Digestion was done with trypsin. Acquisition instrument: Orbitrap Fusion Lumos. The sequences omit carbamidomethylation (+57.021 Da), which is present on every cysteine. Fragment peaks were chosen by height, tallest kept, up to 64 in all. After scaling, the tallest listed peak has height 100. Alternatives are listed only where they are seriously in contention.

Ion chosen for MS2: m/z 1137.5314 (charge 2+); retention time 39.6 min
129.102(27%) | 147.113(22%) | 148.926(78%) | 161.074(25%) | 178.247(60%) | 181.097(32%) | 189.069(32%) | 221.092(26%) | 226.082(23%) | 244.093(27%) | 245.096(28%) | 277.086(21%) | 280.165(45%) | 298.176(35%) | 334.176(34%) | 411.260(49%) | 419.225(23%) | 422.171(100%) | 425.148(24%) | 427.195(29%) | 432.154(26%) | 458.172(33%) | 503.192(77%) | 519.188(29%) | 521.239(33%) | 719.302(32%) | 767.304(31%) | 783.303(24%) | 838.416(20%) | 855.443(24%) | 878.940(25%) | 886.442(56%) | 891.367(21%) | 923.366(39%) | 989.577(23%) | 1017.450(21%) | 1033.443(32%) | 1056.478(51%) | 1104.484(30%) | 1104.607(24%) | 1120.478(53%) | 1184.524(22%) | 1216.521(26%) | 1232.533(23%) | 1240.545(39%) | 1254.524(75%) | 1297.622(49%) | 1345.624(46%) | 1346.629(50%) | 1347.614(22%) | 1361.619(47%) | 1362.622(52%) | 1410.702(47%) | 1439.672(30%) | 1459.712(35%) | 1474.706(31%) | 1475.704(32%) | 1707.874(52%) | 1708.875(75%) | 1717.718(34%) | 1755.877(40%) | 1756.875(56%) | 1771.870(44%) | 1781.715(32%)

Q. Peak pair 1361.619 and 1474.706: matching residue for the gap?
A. The gap equals 113.087 and corresponds to leucine or isoleucine (L/I), which has a residue mass of 113.084.

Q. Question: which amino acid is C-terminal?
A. Lysine, written K.

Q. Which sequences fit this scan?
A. GMENAPTVILQSHIDM(ox)VCDK (confidence 0.99)

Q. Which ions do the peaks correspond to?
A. y1-H2O 129.10, y1 147.11, a2 161.07, b2 189.07, PTV-H2O internal 280.17, PTV internal 298.18, PTVI internal 411.26, y3 422.17, b4 432.15, b5 503.19, y4 521.24, y6-CH4SO 719.30, y6 783.30, y15++ 886.44, y8 1033.44, y9-CH4SO 1056.48, y9 1120.48, y11-CH4SO 1297.62, y11 1361.62, y11 isotope 1362.62, y12-CH4SO 1410.70, y12 1474.71, y12 isotope 1475.70, y15-CH4SO 1707.87, y15-CH4SO isotope 1708.88, y15 1771.87

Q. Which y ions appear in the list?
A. y1, y3, y4, y6, y8, y9, y11, y12 and y15.